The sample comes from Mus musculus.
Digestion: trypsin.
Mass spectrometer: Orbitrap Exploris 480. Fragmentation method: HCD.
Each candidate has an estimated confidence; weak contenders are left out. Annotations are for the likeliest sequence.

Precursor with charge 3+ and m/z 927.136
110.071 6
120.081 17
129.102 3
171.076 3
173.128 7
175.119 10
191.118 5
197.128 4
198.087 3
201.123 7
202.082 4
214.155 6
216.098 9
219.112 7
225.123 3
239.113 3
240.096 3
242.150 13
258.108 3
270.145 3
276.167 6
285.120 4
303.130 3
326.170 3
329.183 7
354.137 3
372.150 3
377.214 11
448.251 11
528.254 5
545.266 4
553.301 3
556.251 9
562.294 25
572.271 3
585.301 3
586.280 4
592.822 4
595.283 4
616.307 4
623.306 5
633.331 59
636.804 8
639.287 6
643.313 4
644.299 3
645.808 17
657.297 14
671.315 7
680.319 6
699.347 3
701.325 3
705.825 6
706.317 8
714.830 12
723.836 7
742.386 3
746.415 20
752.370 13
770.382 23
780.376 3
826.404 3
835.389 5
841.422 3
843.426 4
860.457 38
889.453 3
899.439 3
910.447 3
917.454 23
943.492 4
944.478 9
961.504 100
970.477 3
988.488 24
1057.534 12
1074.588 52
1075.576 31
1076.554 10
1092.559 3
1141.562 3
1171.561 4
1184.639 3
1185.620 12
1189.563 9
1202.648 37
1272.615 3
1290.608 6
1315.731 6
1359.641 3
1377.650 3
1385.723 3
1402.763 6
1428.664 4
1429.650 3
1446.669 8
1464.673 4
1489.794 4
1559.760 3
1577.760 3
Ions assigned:
mz,ion
175.119,y1
276.167,y2
377.214,y3
448.251,y4
562.294,y5
633.331,y6
746.415,y7
860.457,y8
961.504,y9
1074.588,y10
1202.648,y11
1315.731,y12
1402.763,y13
1489.794,y14
219.112,b2
556.251,b5
657.297,b6
770.382,b7
917.454,b8
988.488,b9
1189.563,b11
595.283,b11++
1290.608,b12
645.808,b12++
1377.650,b13
1464.673,b14
1577.760,b15
545.266,y5-NH3
616.307,y6-NH3
843.426,y8-NH3
943.492,y9-H2O
944.478,y9-NH3
1184.639,y11-H2O
1185.620,y11-NH3
592.822,y11-H2O++
639.287,b6-H2O
752.370,b7-H2O
899.439,b8-H2O
970.477,b9-H2O
1171.561,b11-H2O
586.280,b11-H2O++
636.804,b12-H2O++
1359.641,b13-H2O
680.319,b13-H2O++
1446.669,b14-H2O
723.836,b14-H2O++
1559.760,b15-H2O
780.376,b15-H2O++
191.118,a2
528.254,a5
742.386,a7
889.453,a8
173.128,int SL-CO
198.087,int NT-H2O
201.123,int SL
202.082,int SN
214.155,int LQ-CO
216.098,int NT
239.113,int HT
242.150,int LQ
285.120,int SNT-H2O
303.130,int SNT
329.183,int SLQ
110.071,imm H
120.081,imm F
Putative peptide: FAAEHTIFASNTSSLQITNIANATTR
Assignment confidence: 99%
Modified residues: none
Calculated monoisotopic mass: 2778.3937 Da
Intensity explained: 81%
Bonds covered: 21 of 25
From protein: Hydroxyacyl-coenzyme A dehydrogenase, mitochondrial (Hadh, Q61425)
Location: 137-162
Species: Mus musculus
Observed mass: 2778.386 Da
Order not shown by the fragments: F1-A2, A3-H5, S10-N11